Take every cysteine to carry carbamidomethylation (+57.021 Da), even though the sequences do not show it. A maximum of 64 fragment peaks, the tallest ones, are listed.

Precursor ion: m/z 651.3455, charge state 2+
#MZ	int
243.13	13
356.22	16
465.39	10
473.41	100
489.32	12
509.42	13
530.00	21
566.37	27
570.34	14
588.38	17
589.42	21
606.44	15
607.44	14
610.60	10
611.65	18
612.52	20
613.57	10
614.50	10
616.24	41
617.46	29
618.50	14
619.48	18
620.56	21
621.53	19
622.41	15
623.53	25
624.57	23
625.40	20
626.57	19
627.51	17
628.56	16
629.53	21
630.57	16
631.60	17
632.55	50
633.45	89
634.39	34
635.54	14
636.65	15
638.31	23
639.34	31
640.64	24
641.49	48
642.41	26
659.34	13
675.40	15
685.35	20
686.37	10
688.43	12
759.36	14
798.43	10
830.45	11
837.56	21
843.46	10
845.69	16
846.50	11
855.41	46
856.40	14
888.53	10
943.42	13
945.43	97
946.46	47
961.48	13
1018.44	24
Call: VALYGIDYLM(+15.99)K
Conf.: low
Other candidates: VALYGIDFLM(+31.99)K (very low)
Different peptides fit this precursor.
Annotation for the leading candidate:
566.37  y9 2+
570.34  y4
685.35  y5
686.37  y5 isotope
798.43  y6
855.41  y7
856.40  y7 isotope
1018.44  y8

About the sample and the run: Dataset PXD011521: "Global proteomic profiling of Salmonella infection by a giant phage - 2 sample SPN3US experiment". Enzyme used for proteolysis: trypsin. MS used: LTQ Orbitrap Velos. Fragment tolerance: 0.5 m/z.